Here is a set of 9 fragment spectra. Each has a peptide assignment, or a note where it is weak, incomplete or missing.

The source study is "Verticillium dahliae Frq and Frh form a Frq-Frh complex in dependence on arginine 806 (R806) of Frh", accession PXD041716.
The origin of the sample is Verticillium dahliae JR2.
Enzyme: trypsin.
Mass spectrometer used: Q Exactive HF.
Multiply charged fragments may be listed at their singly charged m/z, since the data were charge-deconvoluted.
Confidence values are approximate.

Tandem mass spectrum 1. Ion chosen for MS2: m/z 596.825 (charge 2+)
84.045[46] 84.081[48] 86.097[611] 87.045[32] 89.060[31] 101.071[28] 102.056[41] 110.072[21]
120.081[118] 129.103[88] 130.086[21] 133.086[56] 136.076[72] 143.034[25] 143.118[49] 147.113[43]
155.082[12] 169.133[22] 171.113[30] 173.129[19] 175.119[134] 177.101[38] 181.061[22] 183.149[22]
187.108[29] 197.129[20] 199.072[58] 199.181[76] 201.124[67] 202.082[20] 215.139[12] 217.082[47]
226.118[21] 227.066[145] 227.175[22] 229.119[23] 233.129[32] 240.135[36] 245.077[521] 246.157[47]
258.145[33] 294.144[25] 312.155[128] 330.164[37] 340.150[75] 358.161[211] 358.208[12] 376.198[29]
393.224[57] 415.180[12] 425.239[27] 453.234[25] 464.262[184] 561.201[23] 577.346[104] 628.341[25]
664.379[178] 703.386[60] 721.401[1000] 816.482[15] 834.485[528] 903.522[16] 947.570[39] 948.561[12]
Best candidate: EDILGSIAFAR isolated at M+1
P(correct): 0.99
Other candidates: none in contention
Mods: none | Order taken from the database: E1-D2
Assigned peaks:
84.045[46][immonium E-H2O] 84.081[48][n/a] 86.097[611][immonium L/I] 87.045[32][n/a] 89.060[31][n/a] 101.071[28][n/a] 102.056[41][a1] 110.072[21][n/a]
120.081[118][immonium F] 129.103[88][n/a] 130.086[21][n/a] 133.086[56][n/a] 136.076[72][n/a] 143.034[25][n/a] 143.118[49][LG-CO internal] 147.113[43][n/a]
155.082[12][n/a] 169.133[22][n/a] 171.113[30][LG internal] 173.129[19][SI-CO internal] 175.119[134][y1] 177.101[38][n/a] 181.061[22][n/a] 183.149[22][n/a]
187.108[29][n/a] 197.129[20][n/a] 199.072[58][n/a] 199.181[76][IL-CO internal] 201.124[67][SI internal] 202.082[20][n/a] 215.139[12][n/a] 217.082[47][a2]
226.118[21][n/a] 227.066[145][b2-H2O] 227.175[22][IL internal] 229.119[23][DI internal] 233.129[32][n/a] 240.135[36][LGS-H2O internal] 245.077[521][b2] 246.157[47][y2]
258.145[33][LGS internal] 294.144[25][n/a] 312.155[128][n/a] 330.164[37][a3] 340.150[75][b3-H2O] 358.161[211][b3] 358.208[12][n/a] 376.198[29][y3-NH3]
393.224[57][y3] 415.180[12][n/a] 425.239[27][n/a] 453.234[25][b4-H2O] 464.262[184][y4] 561.201[23][n/a] 577.346[104][y5] 628.341[25][n/a]
664.379[178][y6] 703.386[60][y7-H2O] 721.401[1000][y7] 816.482[15][n/a] 834.485[528][y8] 903.522[16][n/a] 947.570[39][y9] 948.561[12][n/a]

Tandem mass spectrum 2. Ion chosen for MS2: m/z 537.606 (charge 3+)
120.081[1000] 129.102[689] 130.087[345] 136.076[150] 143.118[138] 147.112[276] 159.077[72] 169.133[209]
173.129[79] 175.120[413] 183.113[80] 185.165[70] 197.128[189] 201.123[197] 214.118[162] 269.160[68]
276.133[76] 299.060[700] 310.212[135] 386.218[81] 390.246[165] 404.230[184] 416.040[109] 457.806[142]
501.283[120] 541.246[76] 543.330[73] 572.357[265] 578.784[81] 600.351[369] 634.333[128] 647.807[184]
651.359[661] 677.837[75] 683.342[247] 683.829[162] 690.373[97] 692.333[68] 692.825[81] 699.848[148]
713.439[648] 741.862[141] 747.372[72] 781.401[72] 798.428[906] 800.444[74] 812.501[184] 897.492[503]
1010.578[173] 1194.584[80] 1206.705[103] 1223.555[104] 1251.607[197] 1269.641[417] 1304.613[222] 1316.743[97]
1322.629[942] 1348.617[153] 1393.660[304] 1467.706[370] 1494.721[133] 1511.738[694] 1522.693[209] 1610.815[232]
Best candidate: VNQIGTLTESIQAAK, carrying a calcium ion in place of two protons (+37.947 Da) at an undetermined site
P(correct): 0.90
Other candidates: none in contention
Protein: Enolase (BJF96_g7533, A0A2J8FR21)
Assigned peaks:
120.081[1000][n/a] 129.102[689][y1-H2O] 130.087[345][y1-NH3] 136.076[150][n/a] 143.118[138][n/a] 147.112[276][y1] 159.077[72][n/a] 169.133[209][n/a]
173.129[79][n/a] 175.120[413][n/a] 183.113[80][n/a] 185.165[70][n/a] 197.128[189][n/a] 201.123[197][y2-NH3] 214.118[162][b2] 269.160[68][n/a]
276.133[76][n/a] 299.060[700][n/a] 310.212[135][n/a] 386.218[81][n/a] 390.246[165][n/a] 404.230[184][n/a] 416.040[109][n/a] 457.806[142][n/a]
501.283[120][n/a] 541.246[76][n/a] 543.330[73][n/a] 572.357[265][n/a] 578.784[81][y11(2+)] 600.351[369][n/a] 634.333[128][n/a] 647.807[184][n/a]
651.359[661][n/a] 677.837[75][n/a] 683.342[247][n/a] 683.829[162][n/a] 690.373[97][n/a] 692.333[68][n/a] 692.825[81][n/a] 699.848[148][n/a]
713.439[648][n/a] 741.862[141][n/a] 747.372[72][y14-H2O(2+)] 781.401[72][n/a] 798.428[906][n/a] 800.444[74][n/a] 812.501[184][n/a] 897.492[503][n/a]
1010.578[173][n/a] 1194.584[80][b11] 1206.705[103][n/a] 1223.555[104][n/a] 1251.607[197][y12-H2O] 1269.641[417][y12] 1304.613[222][b12-H2O] 1316.743[97][n/a]
1322.629[942][b12] 1348.617[153][n/a] 1393.660[304][b13] 1467.706[370][n/a] 1494.721[133][y14-NH3] 1511.738[694][y14] 1522.693[209][n/a] 1610.815[232][prec]

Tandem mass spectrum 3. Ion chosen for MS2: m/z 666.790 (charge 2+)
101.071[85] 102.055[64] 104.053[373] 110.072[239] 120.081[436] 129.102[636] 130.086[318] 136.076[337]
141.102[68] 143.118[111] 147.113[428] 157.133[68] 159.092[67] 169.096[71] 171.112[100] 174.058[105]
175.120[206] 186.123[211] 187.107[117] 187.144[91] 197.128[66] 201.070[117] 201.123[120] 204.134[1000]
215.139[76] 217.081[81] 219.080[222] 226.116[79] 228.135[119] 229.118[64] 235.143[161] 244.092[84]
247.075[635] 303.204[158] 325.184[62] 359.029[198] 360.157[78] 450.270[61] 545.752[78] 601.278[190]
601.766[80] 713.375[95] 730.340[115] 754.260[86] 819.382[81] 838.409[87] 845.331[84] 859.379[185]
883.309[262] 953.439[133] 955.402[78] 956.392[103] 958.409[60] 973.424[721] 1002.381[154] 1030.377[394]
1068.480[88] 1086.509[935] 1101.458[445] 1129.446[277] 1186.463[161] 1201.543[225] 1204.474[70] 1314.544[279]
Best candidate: MDINEEEFVGK plus a sodium ion in place of a proton (+21.982 Da), site not determined
P(correct): 0.90
Other candidates: none in contention
Assigned peaks:
101.071[85][n/a] 102.055[64][immonium E] 104.053[373][immonium M] 110.072[239][n/a] 120.081[436][immonium F] 129.102[636][y1-H2O] 130.086[318][y1-NH3] 136.076[337][n/a]
141.102[68][n/a] 143.118[111][n/a] 147.113[428][y1] 157.133[68][n/a] 159.092[67][n/a] 169.096[71][n/a] 171.112[100][n/a] 174.058[105][n/a]
175.120[206][n/a] 186.123[211][y2-H2O] 187.107[117][y2-NH3] 187.144[91][n/a] 197.128[66][n/a] 201.070[117][n/a] 201.123[120][DI-CO internal] 204.134[1000][y2]
215.139[76][n/a] 217.081[81][n/a] 219.080[222][a2] 226.116[79][n/a] 228.135[119][IN internal] 229.118[64][DI internal] 235.143[161][n/a] 244.092[84][NE internal]
247.075[635][b2] 303.204[158][y3] 325.184[62][n/a] 359.029[198][n/a] 360.157[78][b3] 450.270[61][y4] 545.752[78][n/a] 601.278[190][y10(2+)]
601.766[80][n/a] 713.375[95][n/a] 730.340[115][y6] 754.260[86][b6] 819.382[81][n/a] 838.409[87][n/a] 845.331[84][n/a] 859.379[185][y7]
883.309[262][b7] 953.439[133][n/a] 955.402[78][y8-H2O] 956.392[103][y8-NH3] 958.409[60][n/a] 973.424[721][y8] 1002.381[154][a8] 1030.377[394][b8]
1068.480[88][y9-H2O] 1086.509[935][y9] 1101.458[445][a9] 1129.446[277][b9] 1186.463[161][b10] 1201.543[225][y10] 1204.474[70][n/a] 1314.544[279][n/a]

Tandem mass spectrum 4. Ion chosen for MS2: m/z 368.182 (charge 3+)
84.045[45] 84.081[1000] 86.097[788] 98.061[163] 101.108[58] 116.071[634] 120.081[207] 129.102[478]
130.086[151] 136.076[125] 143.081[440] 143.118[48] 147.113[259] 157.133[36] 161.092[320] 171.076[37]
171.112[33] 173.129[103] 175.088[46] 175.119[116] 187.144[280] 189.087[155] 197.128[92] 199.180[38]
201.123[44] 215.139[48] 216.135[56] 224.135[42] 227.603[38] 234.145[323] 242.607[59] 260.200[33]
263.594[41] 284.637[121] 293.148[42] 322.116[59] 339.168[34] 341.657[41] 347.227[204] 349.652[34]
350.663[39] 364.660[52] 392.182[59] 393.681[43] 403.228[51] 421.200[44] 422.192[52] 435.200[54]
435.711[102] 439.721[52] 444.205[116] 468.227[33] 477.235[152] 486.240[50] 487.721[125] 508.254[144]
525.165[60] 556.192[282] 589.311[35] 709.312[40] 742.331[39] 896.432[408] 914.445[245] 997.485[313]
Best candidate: STLTDSLLSK with a calcium ion in place of two protons (+37.947 Da) (unlocalised)
P(correct): 0.90
Other candidates: none in contention
Protein: Elongation factor 2 (BJF96_g2398, A0A2J8CTE7)
Assigned peaks:
84.045[45][n/a] 84.081[1000][immonium K-NH3] 86.097[788][immonium L/I] 98.061[163][n/a] 101.108[58][immonium K] 116.071[634][n/a] 120.081[207][n/a] 129.102[478][y1-H2O]
130.086[151][y1-NH3] 136.076[125][n/a] 143.081[440][n/a] 143.118[48][n/a] 147.113[259][y1] 157.133[36][n/a] 161.092[320][a2] 171.076[37][b2-H2O]
171.112[33][n/a] 173.129[103][SL-CO internal] 175.088[46][n/a] 175.119[116][n/a] 187.144[280][TL-CO internal] 189.087[155][b2] 197.128[92][TL-H2O internal] 199.180[38][n/a]
201.123[44][SL internal] 215.139[48][TL internal] 216.135[56][y2-H2O] 224.135[42][n/a] 227.603[38][n/a] 234.145[323][y2] 242.607[59][n/a] 260.200[33][n/a]
263.594[41][n/a] 284.637[121][n/a] 293.148[42][n/a] 322.116[59][n/a] 339.168[34][y9(3+)] 341.657[41][y6-H2O(2+)] 347.227[204][y3] 349.652[34][n/a]
350.663[39][y6(2+)] 364.660[52][n/a] 392.182[59][y7-H2O(2+)] 393.681[43][n/a] 403.228[51][n/a] 421.200[44][n/a] 422.192[52][n/a] 435.200[54][n/a]
435.711[102][n/a] 439.721[52][n/a] 444.205[116][n/a] 468.227[33][n/a] 477.235[152][n/a] 486.240[50][n/a] 487.721[125][n/a] 508.254[144][y9(2+)]
525.165[60][n/a] 556.192[282][b5] 589.311[35][n/a] 709.312[40][n/a] 742.331[39][n/a] 896.432[408][y8-H2O] 914.445[245][y8] 997.485[313][y9-H2O]

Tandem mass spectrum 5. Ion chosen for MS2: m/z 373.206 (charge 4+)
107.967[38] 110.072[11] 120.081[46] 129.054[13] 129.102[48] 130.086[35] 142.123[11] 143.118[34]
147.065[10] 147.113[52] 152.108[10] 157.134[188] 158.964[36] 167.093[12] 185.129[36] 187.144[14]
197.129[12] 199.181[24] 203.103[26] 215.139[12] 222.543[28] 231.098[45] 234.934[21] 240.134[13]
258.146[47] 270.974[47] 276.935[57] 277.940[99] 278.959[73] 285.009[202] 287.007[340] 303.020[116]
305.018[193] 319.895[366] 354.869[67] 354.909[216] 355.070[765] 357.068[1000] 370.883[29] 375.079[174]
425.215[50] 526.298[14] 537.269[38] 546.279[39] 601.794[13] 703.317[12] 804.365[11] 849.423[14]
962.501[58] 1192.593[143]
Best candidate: ALLTEIH(+57.02)EHLEK
P(correct): 0.30
Other candidates: ALLTEIHE(+57.02)HLEK (0.05)
Assigned peaks (best match):
107.967[38][n/a] 110.072[11][immonium H] 120.081[46][n/a] 129.054[13][n/a] 129.102[48][y1-H2O] 130.086[35][y1-NH3] 142.123[11][n/a] 143.118[34][n/a]
147.065[10][n/a] 147.113[52][y1] 152.108[10][n/a] 157.134[188][a2] 158.964[36][n/a] 167.093[12][n/a] 185.129[36][b2] 187.144[14][n/a]
197.129[12][n/a] 199.181[24][n/a] 203.103[26][n/a] 215.139[12][n/a] 222.543[28][n/a] 231.098[45][n/a] 234.934[21][n/a] 240.134[13][n/a]
258.146[47][y2-H2O] 270.974[47][n/a] 276.935[57][n/a] 277.940[99][n/a] 278.959[73][n/a] 285.009[202][n/a] 287.007[340][n/a] 303.020[116][n/a]
305.018[193][n/a] 319.895[366][n/a] 354.869[67][n/a] 354.909[216][n/a] 355.070[765][n/a] 357.068[1000][n/a] 370.883[29][n/a] 375.079[174][n/a]
425.215[50][y6(2+)] 526.298[14][y4] 537.269[38][y8-H2O(2+)] 546.279[39][y8(2+)] 601.794[13][n/a] 703.317[12][n/a] 804.365[11][n/a] 849.423[14][y6]
962.501[58][y7] 1192.593[143][y9]

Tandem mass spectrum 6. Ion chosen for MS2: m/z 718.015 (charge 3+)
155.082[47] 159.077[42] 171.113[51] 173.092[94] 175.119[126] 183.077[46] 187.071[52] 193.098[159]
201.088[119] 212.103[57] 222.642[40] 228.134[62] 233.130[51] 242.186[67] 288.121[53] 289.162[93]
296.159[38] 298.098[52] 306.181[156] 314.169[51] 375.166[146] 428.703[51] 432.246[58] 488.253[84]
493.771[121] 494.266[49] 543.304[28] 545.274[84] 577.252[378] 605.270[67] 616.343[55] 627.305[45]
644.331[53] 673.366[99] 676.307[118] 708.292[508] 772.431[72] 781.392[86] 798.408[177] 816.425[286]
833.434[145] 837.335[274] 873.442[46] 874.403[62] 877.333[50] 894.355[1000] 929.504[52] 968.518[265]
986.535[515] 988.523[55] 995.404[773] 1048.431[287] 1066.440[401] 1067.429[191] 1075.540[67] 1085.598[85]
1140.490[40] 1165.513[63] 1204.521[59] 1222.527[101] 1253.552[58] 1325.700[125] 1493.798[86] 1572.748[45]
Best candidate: EALKPYNIGVATGEMC(+57.02)QNR isolated at M+1
P(correct): 0.99
Other candidates: none in contention
Mods: carbamidomethylation on C16 | Protein: Mandelate racemase/muconate lactonizing enzyme C-terminal domain-containing protein (BJF96_g3014, A0A2J8F7A9) | Order taken from the database: E1-A2, K4-N7, C16-Q17
Assigned peaks:
155.082[47][n/a] 159.077[42][TG internal] 171.113[51][IG internal] 173.092[94][a2] 175.119[126][y1] 183.077[46][b2-H2O] 187.071[52][GE internal] 193.098[159][n/a]
201.088[119][b2] 212.103[57][n/a] 222.642[40][n/a] 228.134[62][NI internal] 233.130[51][n/a] 242.186[67][LK internal] 288.121[53][TGE internal] 289.162[93][y2]
296.159[38][b3-H2O] 298.098[52][n/a] 306.181[156][n/a] 314.169[51][b3] 375.166[146][PYN internal] 428.703[51][n/a] 432.246[58][n/a] 488.253[84][PYNI internal]
493.771[121][b9(2+)] 494.266[49][n/a] 543.304[28][b10(2+)] 545.274[84][PYNIG internal] 577.252[378][y4] 605.270[67][n/a] 616.343[55][n/a] 627.305[45][n/a]
644.331[53][n/a] 673.366[99][n/a] 676.307[118][n/a] 708.292[508][y5] 772.431[72][n/a] 781.392[86][n/a] 798.408[177][b7-H2O] 816.425[286][b7]
833.434[145][n/a] 837.335[274][y6] 873.442[46][n/a] 874.403[62][n/a] 877.333[50][y7-NH3] 894.355[1000][y7] 929.504[52][b8] 968.518[265][b9-H2O]
986.535[515][b9] 988.523[55][n/a] 995.404[773][y8] 1048.431[287][y9-H2O] 1066.440[401][y9] 1067.429[191][n/a] 1075.540[67][n/a] 1085.598[85][b10]
1140.490[40][n/a] 1165.513[63][y10] 1204.521[59][y11-H2O] 1222.527[101][y11] 1253.552[58][n/a] 1325.700[125][n/a] 1493.798[86][n/a] 1572.748[45][n/a]

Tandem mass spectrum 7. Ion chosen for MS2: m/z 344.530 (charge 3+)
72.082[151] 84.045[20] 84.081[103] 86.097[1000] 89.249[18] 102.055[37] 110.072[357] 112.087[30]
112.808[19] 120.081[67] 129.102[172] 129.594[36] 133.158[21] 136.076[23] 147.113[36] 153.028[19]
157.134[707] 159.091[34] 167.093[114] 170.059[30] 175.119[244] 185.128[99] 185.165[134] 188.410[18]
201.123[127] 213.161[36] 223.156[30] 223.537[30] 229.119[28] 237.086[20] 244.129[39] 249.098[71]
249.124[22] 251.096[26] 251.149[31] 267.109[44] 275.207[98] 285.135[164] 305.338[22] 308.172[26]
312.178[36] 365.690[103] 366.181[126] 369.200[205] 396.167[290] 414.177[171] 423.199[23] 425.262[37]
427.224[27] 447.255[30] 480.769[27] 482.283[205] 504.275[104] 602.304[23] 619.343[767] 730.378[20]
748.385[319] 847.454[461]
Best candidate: ALVEHIH(+57.02)R
P(correct): 0.70
Other candidates: none in contention
Assigned peaks:
72.082[151][immonium V] 84.045[20][immonium E-H2O] 84.081[103][n/a] 86.097[1000][immonium L/I] 89.249[18][n/a] 102.055[37][immonium E] 110.072[357][immonium H] 112.087[30][immonium R-NH3]
112.808[19][n/a] 120.081[67][n/a] 129.102[172][n/a] 129.594[36][n/a] 133.158[21][n/a] 136.076[23][n/a] 147.113[36][n/a] 153.028[19][n/a]
157.134[707][a2] 159.091[34][n/a] 167.093[114][n/a] 170.059[30][n/a] 175.119[244][y1] 185.128[99][b2] 185.165[134][LV-CO internal] 188.410[18][n/a]
201.123[127][VE-CO internal] 213.161[36][LV internal] 223.156[30][HI-CO internal] 223.537[30][n/a] 229.119[28][VE internal] 237.086[20][n/a] 244.129[39][n/a] 249.098[71][EH-H2O internal]
249.124[22][n/a] 251.096[26][n/a] 251.149[31][HI internal] 267.109[44][EH internal] 275.207[98][n/a] 285.135[164][n/a] 305.338[22][n/a] 308.172[26][IH(+57.02) internal]
312.178[36][n/a] 365.690[103][y5-H2O(2+)] 366.181[126][y5-NH3(2+)] 369.200[205][y2] 396.167[290][n/a] 414.177[171][n/a] 423.199[23][n/a] 425.262[37][n/a]
427.224[27][n/a] 447.255[30][n/a] 480.769[27][y7(2+)] 482.283[205][y3] 504.275[104][n/a] 602.304[23][n/a] 619.343[767][y4] 730.378[20][y5-H2O]
748.385[319][y5] 847.454[461][y6]

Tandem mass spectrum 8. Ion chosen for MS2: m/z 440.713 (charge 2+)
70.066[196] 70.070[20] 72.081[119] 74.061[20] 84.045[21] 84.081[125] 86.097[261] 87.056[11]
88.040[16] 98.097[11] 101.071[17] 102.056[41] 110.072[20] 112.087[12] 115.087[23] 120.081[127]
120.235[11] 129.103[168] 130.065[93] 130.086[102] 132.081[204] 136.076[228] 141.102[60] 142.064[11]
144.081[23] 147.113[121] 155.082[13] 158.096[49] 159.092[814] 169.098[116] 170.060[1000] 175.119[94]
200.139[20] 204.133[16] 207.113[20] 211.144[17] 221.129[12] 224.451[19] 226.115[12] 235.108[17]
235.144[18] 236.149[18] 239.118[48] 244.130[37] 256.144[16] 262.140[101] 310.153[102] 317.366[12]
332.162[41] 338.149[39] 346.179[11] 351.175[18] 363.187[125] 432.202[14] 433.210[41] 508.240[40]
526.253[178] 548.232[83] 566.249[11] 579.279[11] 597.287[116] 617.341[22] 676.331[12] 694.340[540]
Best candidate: WPAYTDK
P(correct): 0.99
Other candidates: none in contention
Mods: none | Protein: Small secreted protein (BJF96_g6691, A0A2J8D9Z8) | Order taken from the database: none
Assigned peaks:
70.066[196][immonium P] 70.070[20][n/a] 72.081[119][n/a] 74.061[20][immonium T] 84.045[21][n/a] 84.081[125][immonium K-NH3] 86.097[261][n/a] 87.056[11][n/a]
88.040[16][immonium D] 98.097[11][n/a] 101.071[17][n/a] 102.056[41][n/a] 110.072[20][n/a] 112.087[12][n/a] 115.087[23][n/a] 120.081[127][n/a]
120.235[11][n/a] 129.103[168][y1-H2O] 130.065[93][n/a] 130.086[102][y1-NH3] 132.081[204][n/a] 136.076[228][immonium Y] 141.102[60][PA-CO internal] 142.064[11][n/a]
144.081[23][n/a] 147.113[121][y1] 155.082[13][n/a] 158.096[49][n/a] 159.092[814][immonium W] 169.098[116][PA internal] 170.060[1000][n/a] 175.119[94][n/a]
200.139[20][n/a] 204.133[16][n/a] 207.113[20][AY-CO internal] 211.144[17][n/a] 221.129[12][n/a] 224.451[19][n/a] 226.115[12][n/a] 235.108[17][AY internal]
235.144[18][n/a] 236.149[18][n/a] 239.118[48][n/a] 244.130[37][y2-H2O] 256.144[16][a2] 262.140[101][y2] 310.153[102][n/a] 317.366[12][n/a]
332.162[41][PAY internal] 338.149[39][n/a] 346.179[11][n/a] 351.175[18][n/a] 363.187[125][y3] 432.202[14][prec-NH3(2+)] 433.210[41][PAYT internal] 508.240[40][y4-H2O]
526.253[178][y4] 548.232[83][PAYTD internal] 566.249[11][n/a] 579.279[11][y5-H2O] 597.287[116][y5] 617.341[22][n/a] 676.331[12][y6-H2O] 694.340[540][y6]

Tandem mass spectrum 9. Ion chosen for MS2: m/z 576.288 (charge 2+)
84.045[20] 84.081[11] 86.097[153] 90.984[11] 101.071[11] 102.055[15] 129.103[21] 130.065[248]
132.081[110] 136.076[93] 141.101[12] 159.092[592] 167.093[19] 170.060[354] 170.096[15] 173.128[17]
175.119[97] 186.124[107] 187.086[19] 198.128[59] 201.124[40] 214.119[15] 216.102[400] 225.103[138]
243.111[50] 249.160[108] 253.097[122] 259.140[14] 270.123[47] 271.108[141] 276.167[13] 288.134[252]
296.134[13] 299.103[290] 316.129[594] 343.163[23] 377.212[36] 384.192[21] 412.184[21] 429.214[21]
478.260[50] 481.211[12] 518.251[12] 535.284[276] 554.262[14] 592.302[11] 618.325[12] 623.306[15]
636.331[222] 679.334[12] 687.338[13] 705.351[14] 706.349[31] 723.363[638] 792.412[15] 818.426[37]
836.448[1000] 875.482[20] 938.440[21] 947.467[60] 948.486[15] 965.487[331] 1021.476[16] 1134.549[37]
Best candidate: WELSTGTTTR
P(correct): 0.99
Other candidates: none in contention
Mods: none | Protein: Uncharacterized protein (BJF96_g993, A0A2J8FT54) | Order taken from the database: none
Assigned peaks:
84.045[20][immonium E-H2O] 84.081[11][n/a] 86.097[153][immonium L/I] 90.984[11][n/a] 101.071[11][n/a] 102.055[15][immonium E] 129.103[21][n/a] 130.065[248][n/a]
132.081[110][n/a] 136.076[93][n/a] 141.101[12][n/a] 159.092[592][immonium W] 167.093[19][n/a] 170.060[354][n/a] 170.096[15][n/a] 173.128[17][LS-CO internal]
175.119[97][y1] 186.124[107][n/a] 187.086[19][n/a] 198.128[59][n/a] 201.124[40][LS internal] 214.119[15][n/a] 216.102[400][n/a] 225.103[138][n/a]
243.111[50][n/a] 249.160[108][n/a] 253.097[122][n/a] 259.140[14][y2-NH3] 270.123[47][n/a] 271.108[141][n/a] 276.167[13][y2] 288.134[252][a2]
296.134[13][n/a] 299.103[290][n/a] 316.129[594][b2] 343.163[23][n/a] 377.212[36][y3] 384.192[21][n/a] 412.184[21][n/a] 429.214[21][b3]
478.260[50][y4] 481.211[12][n/a] 518.251[12][y5-NH3] 535.284[276][y5] 554.262[14][n/a] 592.302[11][n/a] 618.325[12][y6-H2O] 623.306[15][n/a]
636.331[222][y6] 679.334[12][n/a] 687.338[13][n/a] 705.351[14][y7-H2O] 706.349[31][n/a] 723.363[638][y7] 792.412[15][n/a] 818.426[37][n/a]
836.448[1000][y8] 875.482[20][n/a] 938.440[21][n/a] 947.467[60][n/a] 948.486[15][n/a] 965.487[331][y9] 1021.476[16][n/a] 1134.549[37][n/a]